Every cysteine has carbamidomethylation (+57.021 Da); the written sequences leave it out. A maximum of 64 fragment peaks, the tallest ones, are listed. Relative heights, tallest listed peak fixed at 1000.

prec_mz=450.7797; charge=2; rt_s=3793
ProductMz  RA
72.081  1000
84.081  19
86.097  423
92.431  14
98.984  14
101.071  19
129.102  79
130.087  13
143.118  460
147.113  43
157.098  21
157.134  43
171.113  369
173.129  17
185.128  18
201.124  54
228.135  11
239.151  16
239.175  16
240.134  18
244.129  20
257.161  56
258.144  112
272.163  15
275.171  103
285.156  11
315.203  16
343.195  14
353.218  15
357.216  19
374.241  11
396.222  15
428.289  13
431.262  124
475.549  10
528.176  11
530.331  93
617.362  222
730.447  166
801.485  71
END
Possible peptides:
1. VALSVGVQK [99%]
Modifications: none
Elemental formula: C40H73N11O12
Monoisotopic mass: 899.5440 Da
Intensity explained: 96%
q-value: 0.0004
From protein: Phosphoenolpyruvate synthase (ppsA, P56070)
Position in protein: 182-190
Protein's organism: Helicobacter pylori
Precursor neutral mass: 899.545 Da
What each peak is: V immonium = 72.08, K-NH3 immonium = 84.08, L/I immonium = 86.10, Q immonium = 101.07, y1-H2O+ = 129.10, y1-NH3+ = 130.09, a2+ = 143.12, y1+ = 147.11, int VG = 157.10, int AL-CO = 157.13, b2+ = 171.11, int LS-CO = 173.13, int AL = 185.13, int LS = 201.12, int VQ = 228.14, int SVG = 244.13, y2-H2O+ = 257.16, y2-NH3+ = 258.14, int ALS = 272.16, y2+ = 275.17, int GVQ = 285.16, int SVGV = 343.20, b4-H2O+ = 353.22, y3-NH3+ = 357.22, y3+ = 374.24, y4+ = 431.26, y5+ = 530.33, y6+ = 617.36, y7+ = 730.45, y8+ = 801.49

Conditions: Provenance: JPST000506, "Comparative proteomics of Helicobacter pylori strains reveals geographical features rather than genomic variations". Conditions of this sample: organism: Helicobacter pylori. Proteins were subjected to digestion with trypsin.